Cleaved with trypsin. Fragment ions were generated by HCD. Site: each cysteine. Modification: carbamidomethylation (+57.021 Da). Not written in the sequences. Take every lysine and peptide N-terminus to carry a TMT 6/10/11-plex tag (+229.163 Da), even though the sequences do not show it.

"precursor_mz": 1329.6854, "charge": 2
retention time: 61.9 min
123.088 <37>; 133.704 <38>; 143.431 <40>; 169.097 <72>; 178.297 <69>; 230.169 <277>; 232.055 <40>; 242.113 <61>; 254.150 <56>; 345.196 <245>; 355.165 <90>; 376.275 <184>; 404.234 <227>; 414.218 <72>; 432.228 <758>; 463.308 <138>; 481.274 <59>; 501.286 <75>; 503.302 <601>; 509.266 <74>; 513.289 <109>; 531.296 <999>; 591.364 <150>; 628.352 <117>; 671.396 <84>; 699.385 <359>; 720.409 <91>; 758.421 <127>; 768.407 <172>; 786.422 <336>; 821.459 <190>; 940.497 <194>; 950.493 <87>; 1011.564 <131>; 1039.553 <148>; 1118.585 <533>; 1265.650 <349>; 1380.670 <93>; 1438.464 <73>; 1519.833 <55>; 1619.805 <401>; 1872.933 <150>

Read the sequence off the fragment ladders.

The precursor at m/z 1329.6854 with charge 2+ has a neutral mass of 2657.356 Da.

The y series goes from the C-terminus, and its starting value is water plus a proton (19.018):
y1 376.275: +357.257 = K(+229.16)
y2 463.308: +87.033 = S
y3 591.364: +128.056 = Q
y4 720.409: +129.045 = E
y5 821.459: +101.050 = T
y6 950.493: +129.034 = E
y8 1118.585: +168.092 = possibly A + P
y9 1265.650: +147.065 = F
y10 1380.670: +115.020 = D
y(n) 1619.805: +239.135 = unidentified residues
y(n) 1872.933: +253.128 = unidentified residues
How far from the last y ion to MH+? 785.43 = unidentified residues

Starting from a proton (1.007), the b series reads from the N-terminus:
b1 345.196: +344.189 = D with the terminal +229.16
b2 432.228: +87.032 = S
b3 531.296: +99.068 = V
b4 628.352: +97.056 = P
b5 699.385: +71.033 = A
b6 786.422: +87.037 = S
b8 940.497: +154.075 = possibly G + P
b9 1039.553: +99.056 = V

Combined: DSVPAS<154.075>V<239.135>DF<168.092>ETEQSK. These steps give only the mass of each gap.

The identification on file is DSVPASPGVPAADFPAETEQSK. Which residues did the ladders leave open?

- PG: calculated 154.074, observed 154.075
- PAA: calculated 239.127, observed 239.135
- PA: calculated 168.090, observed 168.092
Peptide mass: 2657.359 Da (calculated).

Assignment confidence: 99%
Peak identities: 531.296 is b_3, 432.228 is b_2, 503.302 is a_3, 1118.585 is y_8, 1619.805 is y_13, 699.385 is b_5, 1265.650 is y_9, 786.422 is b_6, 230.169 is cleaved tag, 345.196 is b_1, 404.234 is a_2, 940.497 is b_8, 821.459 is y_5, 376.275 is y_1, 768.407 is b_6-H2O, 1872.933 is y_16, 591.364 is y_3, 1039.553 is b_9, 463.308 is y_2, 1011.564 is a_9, 758.421 is a_6, 628.352 is b_4, 513.289 is b_3-H2O, 1380.670 is y_10, 720.409 is y_4, 950.493 is y_6, 671.396 is a_5, 169.097 is internal-PA, 414.218 is b_2-H2O, 242.113 is internal-SPG, 254.150 is internal-PGV